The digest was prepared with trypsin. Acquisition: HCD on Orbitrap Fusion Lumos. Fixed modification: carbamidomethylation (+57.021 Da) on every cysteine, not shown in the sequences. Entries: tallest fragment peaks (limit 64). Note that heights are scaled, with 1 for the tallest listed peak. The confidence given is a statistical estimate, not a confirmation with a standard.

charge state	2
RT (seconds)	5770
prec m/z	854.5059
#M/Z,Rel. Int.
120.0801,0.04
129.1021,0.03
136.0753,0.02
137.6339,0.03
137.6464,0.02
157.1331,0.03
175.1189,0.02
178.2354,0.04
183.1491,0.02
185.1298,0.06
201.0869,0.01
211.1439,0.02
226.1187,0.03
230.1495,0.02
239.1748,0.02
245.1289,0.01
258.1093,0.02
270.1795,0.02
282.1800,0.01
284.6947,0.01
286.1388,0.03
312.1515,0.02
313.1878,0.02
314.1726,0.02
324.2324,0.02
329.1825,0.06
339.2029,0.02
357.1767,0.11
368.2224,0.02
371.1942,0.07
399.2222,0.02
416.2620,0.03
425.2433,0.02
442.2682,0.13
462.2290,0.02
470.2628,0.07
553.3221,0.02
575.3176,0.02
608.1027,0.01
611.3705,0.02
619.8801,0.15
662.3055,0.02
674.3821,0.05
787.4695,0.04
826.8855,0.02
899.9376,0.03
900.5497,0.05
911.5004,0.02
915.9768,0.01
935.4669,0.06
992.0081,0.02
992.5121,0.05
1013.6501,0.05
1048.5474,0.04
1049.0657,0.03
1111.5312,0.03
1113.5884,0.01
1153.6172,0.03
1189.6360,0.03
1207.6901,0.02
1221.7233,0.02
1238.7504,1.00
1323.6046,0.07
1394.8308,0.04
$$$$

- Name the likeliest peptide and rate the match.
  IAEGVPQLLIVLTADR (99%)

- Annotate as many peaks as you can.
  {"y1": 175.1189, "y4": 462.2290, "y5": 575.3176, "y6": 674.3821, "y7": 787.4695, "y8": 900.5497, "y9": 1013.6501, "y11": 1238.7504, "y11^2": 619.8801, "y13": 1394.8308, "b2": 185.1298, "b3": 314.1726, "b4": 371.1942, "b5": 470.2628, "y8-NH3^2": 442.2682, "y11-NH3": 1221.7233, "y11-NH3^2": 611.3705, "a2": 157.1331, "AE internal": 201.0869, "PQ internal": 226.1187, "AEG internal": 258.1093, "EGV internal": 286.1388, "PQL internal": 339.2029, "AEGV internal": 357.1767}

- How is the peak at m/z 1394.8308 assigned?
  It is y13 at m/z 1394.8308: the last 13 residues (GVPQLLIVLTADR), charge 1+.

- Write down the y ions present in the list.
  y1, y4, y5, y6, y7, y8, y9, y11 and y13.

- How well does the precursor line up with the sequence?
  Error +2.4 ppm vs. calculated m/z 854.5038.